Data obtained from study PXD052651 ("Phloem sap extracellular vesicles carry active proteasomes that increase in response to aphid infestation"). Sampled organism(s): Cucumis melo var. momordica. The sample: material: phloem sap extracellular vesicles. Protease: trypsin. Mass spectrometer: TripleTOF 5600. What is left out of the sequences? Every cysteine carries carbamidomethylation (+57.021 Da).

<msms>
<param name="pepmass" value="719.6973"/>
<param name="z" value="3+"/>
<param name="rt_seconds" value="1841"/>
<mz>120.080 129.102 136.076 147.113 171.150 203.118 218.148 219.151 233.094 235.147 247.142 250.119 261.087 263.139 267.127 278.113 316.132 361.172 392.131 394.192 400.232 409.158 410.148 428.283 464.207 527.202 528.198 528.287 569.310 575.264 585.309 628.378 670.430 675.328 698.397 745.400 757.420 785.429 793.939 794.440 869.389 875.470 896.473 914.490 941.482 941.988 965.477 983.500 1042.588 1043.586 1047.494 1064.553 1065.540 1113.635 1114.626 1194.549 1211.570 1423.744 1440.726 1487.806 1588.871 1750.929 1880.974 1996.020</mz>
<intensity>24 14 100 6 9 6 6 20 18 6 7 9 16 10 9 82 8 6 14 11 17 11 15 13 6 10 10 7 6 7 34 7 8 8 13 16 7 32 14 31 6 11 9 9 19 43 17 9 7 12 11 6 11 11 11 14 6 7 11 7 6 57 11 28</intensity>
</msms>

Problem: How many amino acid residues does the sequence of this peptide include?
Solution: 18 residues.

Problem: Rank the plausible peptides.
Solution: YNMYVMEIAKEDKNPLAK (near certain)

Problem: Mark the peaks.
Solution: 136.076 [imm Y], 278.113 [b2], 261.087 [b2-17], 129.102 [y1-18], 392.131 [b3-17], 428.283 [y4], 409.158 [b3], 1113.635 [y10], 914.490 [y8], 250.119 [a2], 896.473 [y8-18], 670.430 [y6], 1042.588 [y9], 147.113 [y1], 218.148 [y2]